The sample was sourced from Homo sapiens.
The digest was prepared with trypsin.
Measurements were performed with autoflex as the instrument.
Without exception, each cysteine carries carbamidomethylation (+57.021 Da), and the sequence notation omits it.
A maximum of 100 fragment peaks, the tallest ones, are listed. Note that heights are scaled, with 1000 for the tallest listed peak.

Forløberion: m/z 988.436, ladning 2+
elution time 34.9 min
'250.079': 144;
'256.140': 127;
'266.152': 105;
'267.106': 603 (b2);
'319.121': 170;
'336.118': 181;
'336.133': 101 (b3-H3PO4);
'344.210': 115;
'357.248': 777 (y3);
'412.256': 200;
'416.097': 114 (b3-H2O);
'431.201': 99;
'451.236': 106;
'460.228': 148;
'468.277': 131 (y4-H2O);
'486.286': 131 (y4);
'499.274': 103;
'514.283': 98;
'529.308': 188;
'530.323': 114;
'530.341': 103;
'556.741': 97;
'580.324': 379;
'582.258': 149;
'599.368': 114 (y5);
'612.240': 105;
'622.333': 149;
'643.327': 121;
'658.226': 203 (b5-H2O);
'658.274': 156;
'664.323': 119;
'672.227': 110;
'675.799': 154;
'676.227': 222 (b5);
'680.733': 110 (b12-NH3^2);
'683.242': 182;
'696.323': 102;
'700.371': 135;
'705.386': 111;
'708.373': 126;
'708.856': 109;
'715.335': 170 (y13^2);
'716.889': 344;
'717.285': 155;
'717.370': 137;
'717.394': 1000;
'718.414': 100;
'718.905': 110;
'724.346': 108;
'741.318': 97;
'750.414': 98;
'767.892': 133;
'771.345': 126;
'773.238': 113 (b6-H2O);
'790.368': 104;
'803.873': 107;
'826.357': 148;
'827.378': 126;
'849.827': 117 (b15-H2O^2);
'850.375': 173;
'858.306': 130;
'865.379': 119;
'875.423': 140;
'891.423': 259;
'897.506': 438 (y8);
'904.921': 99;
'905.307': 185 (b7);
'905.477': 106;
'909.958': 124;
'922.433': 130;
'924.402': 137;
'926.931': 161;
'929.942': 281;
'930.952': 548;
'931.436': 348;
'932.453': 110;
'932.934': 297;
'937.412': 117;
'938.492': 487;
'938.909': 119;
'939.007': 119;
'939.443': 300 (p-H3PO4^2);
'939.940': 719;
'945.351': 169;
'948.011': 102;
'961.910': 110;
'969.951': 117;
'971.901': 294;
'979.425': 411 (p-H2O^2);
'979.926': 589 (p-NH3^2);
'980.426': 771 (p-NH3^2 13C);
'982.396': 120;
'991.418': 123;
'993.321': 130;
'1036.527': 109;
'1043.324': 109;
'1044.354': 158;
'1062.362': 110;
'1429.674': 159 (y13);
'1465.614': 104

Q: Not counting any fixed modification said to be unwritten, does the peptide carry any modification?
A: The answer is yes: phosphorylation on S3.

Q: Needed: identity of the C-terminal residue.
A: K (lysine).

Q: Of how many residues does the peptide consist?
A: The peptide has 17 residues.

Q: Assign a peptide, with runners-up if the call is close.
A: EHS[+79.9663]LEDNSSPNSLEPLK [high, 99%]

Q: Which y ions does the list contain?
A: y3, y4, y5, y8 and y13.

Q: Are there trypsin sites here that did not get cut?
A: Count: 0.